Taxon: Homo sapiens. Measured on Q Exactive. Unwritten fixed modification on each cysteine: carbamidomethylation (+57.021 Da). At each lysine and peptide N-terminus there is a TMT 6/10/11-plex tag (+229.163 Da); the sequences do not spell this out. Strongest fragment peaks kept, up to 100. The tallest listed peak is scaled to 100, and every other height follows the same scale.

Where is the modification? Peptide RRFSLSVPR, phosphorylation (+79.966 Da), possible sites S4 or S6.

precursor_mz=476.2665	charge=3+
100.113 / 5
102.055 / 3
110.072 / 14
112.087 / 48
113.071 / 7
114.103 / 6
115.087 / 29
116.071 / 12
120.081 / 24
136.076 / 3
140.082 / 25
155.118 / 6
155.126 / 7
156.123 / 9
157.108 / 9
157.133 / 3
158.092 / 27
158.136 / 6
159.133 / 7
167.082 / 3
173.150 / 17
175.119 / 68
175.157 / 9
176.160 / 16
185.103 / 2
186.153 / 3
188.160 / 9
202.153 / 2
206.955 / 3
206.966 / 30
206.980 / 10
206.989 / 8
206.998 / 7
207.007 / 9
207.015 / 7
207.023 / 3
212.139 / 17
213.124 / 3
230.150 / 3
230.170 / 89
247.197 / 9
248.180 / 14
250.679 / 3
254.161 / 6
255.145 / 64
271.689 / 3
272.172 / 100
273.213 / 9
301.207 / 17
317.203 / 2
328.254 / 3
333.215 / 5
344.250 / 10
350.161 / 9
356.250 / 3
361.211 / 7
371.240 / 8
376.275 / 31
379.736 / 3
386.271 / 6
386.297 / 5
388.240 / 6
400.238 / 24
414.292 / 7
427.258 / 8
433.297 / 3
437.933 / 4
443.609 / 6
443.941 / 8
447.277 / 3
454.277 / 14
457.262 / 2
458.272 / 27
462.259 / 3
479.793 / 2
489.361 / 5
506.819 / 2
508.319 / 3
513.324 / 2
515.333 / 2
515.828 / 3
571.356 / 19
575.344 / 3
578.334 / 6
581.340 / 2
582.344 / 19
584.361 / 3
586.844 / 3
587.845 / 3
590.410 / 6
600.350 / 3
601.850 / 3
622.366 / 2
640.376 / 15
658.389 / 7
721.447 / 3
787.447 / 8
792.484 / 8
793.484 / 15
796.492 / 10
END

It is S4, and not S6, that fits y4 at 458.272 and y5 at 571.356. The modification resides on S4; written in full, RRFS(+79.97)LSVPR.

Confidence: 0.99
Peak identities:
y2	272.17
whole tag	230.17
y1	175.12
y2-NH3	255.15
imm(R-NH3)	112.09
y1-NH3	158.09
y4	458.27
imm(F)	120.08
y5	571.36
y6-H3PO4	640.38
y1-H2O	157.11
y3	371.24
p-H3PO4+++ iso1	443.94
y7-H3PO4	787.45
y2-H2O	254.16
b1	386.27
p-H3PO4+++	443.61
b2++	271.69
b4-H3PO4++	379.74
b6-H3PO4++	479.79